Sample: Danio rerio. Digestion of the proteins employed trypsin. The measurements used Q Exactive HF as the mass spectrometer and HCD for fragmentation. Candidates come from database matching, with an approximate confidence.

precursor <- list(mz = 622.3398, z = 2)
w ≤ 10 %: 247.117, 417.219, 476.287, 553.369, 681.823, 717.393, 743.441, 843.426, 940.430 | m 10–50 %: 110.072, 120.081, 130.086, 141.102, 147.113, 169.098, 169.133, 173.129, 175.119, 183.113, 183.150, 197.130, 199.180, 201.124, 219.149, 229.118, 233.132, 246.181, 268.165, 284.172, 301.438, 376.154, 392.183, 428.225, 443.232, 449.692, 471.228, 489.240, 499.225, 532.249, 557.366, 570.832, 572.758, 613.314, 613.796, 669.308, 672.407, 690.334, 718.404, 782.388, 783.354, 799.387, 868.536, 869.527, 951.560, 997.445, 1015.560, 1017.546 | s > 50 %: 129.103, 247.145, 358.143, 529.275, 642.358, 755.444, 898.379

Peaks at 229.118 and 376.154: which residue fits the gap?
The residue mass of methionine (M) with oxidation is 147.035, which matches the gap of 147.036.

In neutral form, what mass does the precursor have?
1242.665 Da, the result of (m/z minus 1.00728) times 2.

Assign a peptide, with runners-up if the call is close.
EVM(ox)ILITGSHK
How sure: 0.99

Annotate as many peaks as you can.
ion	m/z
y1	147.113
y2	284.172
y4	428.225
y5	529.275
y6	642.358
y7	755.444
y8	868.536
y9	1015.560
b2	229.118
b3	376.154
b4	489.240
y1-H2O	129.103
y1-NH3	130.086
y9-CH4SO	951.560
b3-H2O	358.143
b4-H2O	471.228
a2	201.124
imm. H	110.072